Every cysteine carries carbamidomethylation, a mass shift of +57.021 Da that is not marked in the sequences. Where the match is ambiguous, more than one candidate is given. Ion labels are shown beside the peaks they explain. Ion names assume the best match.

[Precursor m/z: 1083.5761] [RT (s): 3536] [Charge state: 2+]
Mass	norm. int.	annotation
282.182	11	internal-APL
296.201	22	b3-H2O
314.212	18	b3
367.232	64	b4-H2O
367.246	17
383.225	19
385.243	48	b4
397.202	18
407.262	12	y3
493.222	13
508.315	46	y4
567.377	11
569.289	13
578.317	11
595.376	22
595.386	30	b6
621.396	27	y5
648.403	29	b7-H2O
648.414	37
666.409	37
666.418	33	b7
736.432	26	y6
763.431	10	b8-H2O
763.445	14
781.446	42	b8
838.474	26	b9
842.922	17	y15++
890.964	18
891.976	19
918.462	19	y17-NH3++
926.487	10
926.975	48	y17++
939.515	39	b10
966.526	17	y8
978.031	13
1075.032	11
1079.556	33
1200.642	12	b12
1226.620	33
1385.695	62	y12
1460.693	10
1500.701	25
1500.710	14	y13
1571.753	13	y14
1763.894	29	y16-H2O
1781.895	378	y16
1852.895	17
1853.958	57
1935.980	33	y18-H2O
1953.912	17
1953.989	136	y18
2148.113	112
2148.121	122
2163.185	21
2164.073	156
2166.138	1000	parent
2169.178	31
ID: LVTAPLAN(+0.98)GTFNTQ(+0.98)DLTLFK
Conf.: probable, 95%
Also possible: LVTAPLAN(+0.98)GTFN(+0.98)TQDLTLFK [outside chance, 5%]
The doubt is over which residue is modified.
Modifications: deamidation on N8 and deamidation on Q14; Precursor mass error: +5.6 ppm; Bond coverage: 14 of 19; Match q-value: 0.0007; Observed mass: 2165.138 Da; Order not shown by the fragments: L1-V2, F11-N12, T13-Q14, L18-K20

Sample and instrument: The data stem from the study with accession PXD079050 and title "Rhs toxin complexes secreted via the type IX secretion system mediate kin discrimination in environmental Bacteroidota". The sample material stems from Chryseobacterium nematophagum. Recorded for this sample: material: culture supernatant (secreted proteins); genotype: wild type; time: overnight culture; extract: TCA precipitation. Digestion protease: trypsin. Measurements were performed with timsTOF HT as the instrument.